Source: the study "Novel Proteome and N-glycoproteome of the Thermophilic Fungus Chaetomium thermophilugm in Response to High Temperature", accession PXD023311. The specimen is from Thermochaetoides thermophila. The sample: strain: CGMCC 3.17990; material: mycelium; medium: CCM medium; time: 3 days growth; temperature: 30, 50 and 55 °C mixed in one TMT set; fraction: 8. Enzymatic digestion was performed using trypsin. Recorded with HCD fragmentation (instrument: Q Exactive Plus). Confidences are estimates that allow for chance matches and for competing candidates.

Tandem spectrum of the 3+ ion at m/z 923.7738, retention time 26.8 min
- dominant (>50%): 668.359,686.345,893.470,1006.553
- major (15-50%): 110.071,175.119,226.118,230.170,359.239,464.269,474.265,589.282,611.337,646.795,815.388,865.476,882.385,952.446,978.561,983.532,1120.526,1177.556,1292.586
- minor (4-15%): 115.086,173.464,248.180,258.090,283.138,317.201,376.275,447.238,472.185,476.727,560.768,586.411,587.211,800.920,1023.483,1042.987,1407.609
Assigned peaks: {"y1 +R": 175.119, "y3 +AL": 359.239, "y4 +D": 474.265, "y6 +PD": 686.345, "y7 +E": 815.388, "y8 +H": 952.446, "y8++": 476.727, "y9 +A": 1023.483, "y10 +P": 1120.526, "y10++": 560.768, "y11 +G": 1177.556, "y11++": 589.282, "y12 +N(+0.98)": 1292.586, "y12++": 646.795, "y13 +D": 1407.609, "y16++ +PC(+57.02)V": 882.385, "b1 +(+229.16)-S": 317.201, "b2 +F": 464.269, "b3 +F": 611.337, "b4 +G": 668.359, "b6 +PQ": 893.470, "b7 +L": 1006.553, "a6": 865.476, "a7": 978.561, "internal PQ": 226.118, "internal PC(+57.02)": 258.090, "internal GPQ": 283.138, "internal PC(+57.02)VD": 472.185, "internal PC(+57.02)VDN(+0.98)": 587.211, "imm. H": 110.071, "intact tag": 230.170}
Possible identities:
1. (+229.16)-SFFGPQLPC(+57.02)VDN(+0.98)GPAHEPDDALR | almost certain, 99%
Mods: a TMT 6/10/11-plex tag on the N-terminus, carbamidomethylation on C9 and deamidation on N12 | Formula: C119[13C]4H182N31[15N]O39S | Theoretical neutral mass: 2768.3067 Da | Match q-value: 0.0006 | Protein: Hedgehog receptor-like protein (CTHT_0043300, G0SAS3) | Taxon: Chaetomium thermophilum | Precursor neutral mass: 2768.300 Da | Order not shown by the fragments: P5-Q6, P8-V10, P18-D19, A21-L22